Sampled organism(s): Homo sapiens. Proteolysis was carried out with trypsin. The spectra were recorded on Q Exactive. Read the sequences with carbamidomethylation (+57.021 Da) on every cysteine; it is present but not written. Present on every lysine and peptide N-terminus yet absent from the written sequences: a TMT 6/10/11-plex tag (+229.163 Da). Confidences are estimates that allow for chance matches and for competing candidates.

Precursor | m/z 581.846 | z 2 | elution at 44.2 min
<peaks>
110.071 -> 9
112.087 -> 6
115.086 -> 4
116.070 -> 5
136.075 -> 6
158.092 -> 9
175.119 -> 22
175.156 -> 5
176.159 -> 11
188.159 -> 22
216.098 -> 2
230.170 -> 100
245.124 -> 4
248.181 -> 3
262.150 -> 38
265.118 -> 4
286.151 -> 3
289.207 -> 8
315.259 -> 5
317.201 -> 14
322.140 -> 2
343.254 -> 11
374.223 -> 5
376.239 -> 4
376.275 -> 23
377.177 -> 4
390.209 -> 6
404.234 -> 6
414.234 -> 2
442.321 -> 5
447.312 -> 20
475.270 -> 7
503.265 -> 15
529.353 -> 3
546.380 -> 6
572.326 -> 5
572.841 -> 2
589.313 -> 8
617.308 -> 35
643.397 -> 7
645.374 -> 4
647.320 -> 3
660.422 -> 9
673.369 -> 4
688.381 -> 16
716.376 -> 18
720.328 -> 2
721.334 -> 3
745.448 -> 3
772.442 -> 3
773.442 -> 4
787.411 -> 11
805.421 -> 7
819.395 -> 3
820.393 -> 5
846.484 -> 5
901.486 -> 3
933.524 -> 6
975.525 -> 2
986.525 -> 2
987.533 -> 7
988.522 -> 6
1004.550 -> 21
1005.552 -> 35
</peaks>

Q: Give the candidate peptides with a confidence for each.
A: SGENVAK
Confidence: 99%

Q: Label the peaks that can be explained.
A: [(230.170, "whole tag"), (289.207, "a1"), (317.201, "b1"), (374.223, "b2"), (376.275, "y1"), (447.312, "y2"), (475.270, "a3"), (503.265, "b3"), (529.353, "y3-NH3"), (546.380, "y3"), (572.841, "precursor-H2O++"), (589.313, "a4"), (617.308, "b4"), (643.397, "y4-NH3"), (660.422, "y4"), (688.381, "a5"), (716.376, "b5"), (772.442, "y5-NH3"), (787.411, "b6"), (846.484, "y6")]
Probable co-eluting peptide: LVSNESQR, 2+, precursor 581.33. Ions: y1 175.119, y3 390.209, b2 442.321, y6 720.328, y7 819.395, b7 987.533